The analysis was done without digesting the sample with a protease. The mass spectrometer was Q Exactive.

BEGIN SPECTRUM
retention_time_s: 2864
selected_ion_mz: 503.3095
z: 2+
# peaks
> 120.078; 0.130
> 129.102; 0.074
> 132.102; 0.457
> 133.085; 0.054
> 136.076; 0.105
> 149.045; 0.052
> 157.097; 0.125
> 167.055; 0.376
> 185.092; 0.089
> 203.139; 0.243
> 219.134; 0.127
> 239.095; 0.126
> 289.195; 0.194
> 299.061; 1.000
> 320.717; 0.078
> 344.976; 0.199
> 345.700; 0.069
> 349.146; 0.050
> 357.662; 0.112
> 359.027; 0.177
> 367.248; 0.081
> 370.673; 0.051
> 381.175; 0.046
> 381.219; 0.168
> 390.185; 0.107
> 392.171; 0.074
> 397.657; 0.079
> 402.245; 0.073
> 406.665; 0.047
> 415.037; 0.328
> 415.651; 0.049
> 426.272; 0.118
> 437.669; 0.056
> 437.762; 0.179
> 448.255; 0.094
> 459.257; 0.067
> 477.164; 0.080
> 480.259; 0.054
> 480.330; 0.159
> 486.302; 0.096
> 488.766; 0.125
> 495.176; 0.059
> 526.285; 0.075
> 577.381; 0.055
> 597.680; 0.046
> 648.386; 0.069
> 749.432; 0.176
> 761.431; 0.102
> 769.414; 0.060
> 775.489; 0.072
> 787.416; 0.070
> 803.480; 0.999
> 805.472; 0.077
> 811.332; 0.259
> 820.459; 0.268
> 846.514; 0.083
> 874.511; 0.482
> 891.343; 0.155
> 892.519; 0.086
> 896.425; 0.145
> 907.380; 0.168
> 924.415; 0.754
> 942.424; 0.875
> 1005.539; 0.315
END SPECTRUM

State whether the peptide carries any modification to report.
Modifications to report: none.

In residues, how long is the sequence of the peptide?
The peptide is 9 residues long.

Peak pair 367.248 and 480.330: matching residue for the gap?
The distance between the peaks is 113.082, which fits the residue mass of leucine or isoleucine (L/I), 113.084.

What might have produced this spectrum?
LPRIPPEAL (near certain, 99%)

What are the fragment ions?
mz,ion
132.102,y1
203.139,y2
289.195,b5(2+)
367.248,b3
402.245,b7(2+)
437.762,b8(2+)
480.330,b4
526.285,y5
577.381,b5
803.480,b7
846.514,a8
874.511,b8
892.519,y8